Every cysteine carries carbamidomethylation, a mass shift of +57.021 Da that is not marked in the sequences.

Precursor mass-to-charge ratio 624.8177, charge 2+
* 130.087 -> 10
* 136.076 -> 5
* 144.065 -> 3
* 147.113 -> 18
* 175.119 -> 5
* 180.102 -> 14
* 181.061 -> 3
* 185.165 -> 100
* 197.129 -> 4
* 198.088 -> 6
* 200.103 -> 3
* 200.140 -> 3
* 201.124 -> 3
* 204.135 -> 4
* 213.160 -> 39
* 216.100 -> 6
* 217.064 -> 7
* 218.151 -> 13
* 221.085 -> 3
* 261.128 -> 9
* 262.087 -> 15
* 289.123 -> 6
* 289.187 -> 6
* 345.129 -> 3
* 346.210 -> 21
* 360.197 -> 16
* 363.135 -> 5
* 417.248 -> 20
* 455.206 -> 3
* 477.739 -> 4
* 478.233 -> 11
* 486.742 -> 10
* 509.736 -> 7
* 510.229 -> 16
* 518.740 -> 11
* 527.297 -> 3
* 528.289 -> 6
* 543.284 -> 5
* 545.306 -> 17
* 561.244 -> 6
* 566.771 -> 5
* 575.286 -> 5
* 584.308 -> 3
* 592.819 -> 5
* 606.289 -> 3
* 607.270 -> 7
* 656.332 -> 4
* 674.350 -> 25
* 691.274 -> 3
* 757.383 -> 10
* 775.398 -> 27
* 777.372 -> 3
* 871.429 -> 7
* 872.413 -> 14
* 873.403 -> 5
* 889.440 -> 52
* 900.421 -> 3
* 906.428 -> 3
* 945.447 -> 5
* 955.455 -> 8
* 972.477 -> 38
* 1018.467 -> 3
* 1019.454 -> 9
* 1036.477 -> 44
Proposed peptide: VIM(ox)NTEQAGAAK (99%)
Elemental formula: C51H89N15O19S; Intensity explained: 81%; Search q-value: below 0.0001; Neutral mass: 1247.621 Da; Residues the ladder does not order: V1-I2
Peak labels:
130.09  y1-NH3
147.11  y1
185.17  a2
198.09  int(NT-H2O)
200.10  int(QA)
200.14  y2-H2O
201.12  y2-NH3
213.16  b2
216.10  int(NT)
218.15  y2
261.13  int(IM(ox))
262.09  int(M(ox)N)
289.19  y3
346.21  y4
360.20  b3
363.14  int(M(ox)NT)
417.25  y5
486.74  y10-CH4SO(2+)
509.74  y10-H2O(2+)
510.23  y10-NH3(2+)
518.74  y10(2+)
545.31  y6
566.77  y11-NH3(2+)
575.29  b5
592.82  precursor-CH4SO(2+)
656.33  y7-H2O
674.35  y7
757.38  y8-H2O
775.40  y8
871.43  y9-H2O
872.41  y9-NH3
889.44  y9
972.48  y10-CH4SO
1018.47  y10-H2O
1019.45  y10-NH3
1036.48  y10

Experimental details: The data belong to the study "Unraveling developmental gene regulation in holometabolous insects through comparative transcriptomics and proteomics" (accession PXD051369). Species sampled: Bombyx mori. Conditions of this sample: material: whole animal; time: pupa, day 3 post-pupation; stage: pupa. Proteolysis was carried out with trypsin. MS/MS on Orbitrap Exploris 480, fragmentation by HCD.